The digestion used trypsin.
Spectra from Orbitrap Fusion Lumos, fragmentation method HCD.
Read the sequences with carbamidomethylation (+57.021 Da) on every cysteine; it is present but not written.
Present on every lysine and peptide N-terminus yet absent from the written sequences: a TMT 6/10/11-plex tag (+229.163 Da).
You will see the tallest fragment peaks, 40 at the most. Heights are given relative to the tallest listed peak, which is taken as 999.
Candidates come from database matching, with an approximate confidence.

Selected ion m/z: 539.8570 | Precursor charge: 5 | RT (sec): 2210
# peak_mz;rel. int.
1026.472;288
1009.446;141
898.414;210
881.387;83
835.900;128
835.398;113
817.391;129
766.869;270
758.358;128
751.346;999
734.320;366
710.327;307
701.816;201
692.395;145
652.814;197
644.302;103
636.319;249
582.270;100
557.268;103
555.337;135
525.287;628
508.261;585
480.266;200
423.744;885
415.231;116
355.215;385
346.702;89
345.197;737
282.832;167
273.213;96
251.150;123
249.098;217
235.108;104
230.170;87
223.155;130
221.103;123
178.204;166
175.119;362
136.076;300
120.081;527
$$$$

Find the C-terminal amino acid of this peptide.
It is arginine (R).

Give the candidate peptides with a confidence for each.
DYQDFQHLDNDNDHHQLRR 99%

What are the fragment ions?
ion	m/z
immonium F	120.081
immonium Y	136.076
y1	175.119
internal HL-CO	223.155
whole tag	230.170
internal HL	251.150
y6+++	282.832
b1	345.197
y5-NH3++	346.702
y5++	355.215
y6-NH3++	415.231
y6++	423.744
a2	480.266
b2	508.261
y4-NH3	555.337
y13+++	557.268
b7++	582.270
b3	636.319
y10-NH3++	644.302
y10++	652.814
y5-NH3	692.395
y11-NH3++	701.816
y11++	710.327
b4-NH3	734.320
b4	751.346
y12-NH3++	758.358
y12++	766.869
y13++	835.398
y13++ 13C	835.900
b5-NH3	881.387
b5	898.414
b6-NH3	1009.446
b6	1026.472

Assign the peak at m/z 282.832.
m/z 282.832 is y6+++: the last 6 residues (HHQLRR), charge 3+.

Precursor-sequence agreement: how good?
Calculated m/z: 539.8570; error: 0.0 ppm.

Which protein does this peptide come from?
Asialoglycoprotein receptor 1 (Asgr1, P34927), residues 4 to 22.

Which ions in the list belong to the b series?
b1, b2, b3, b4, b5, b6 and b7.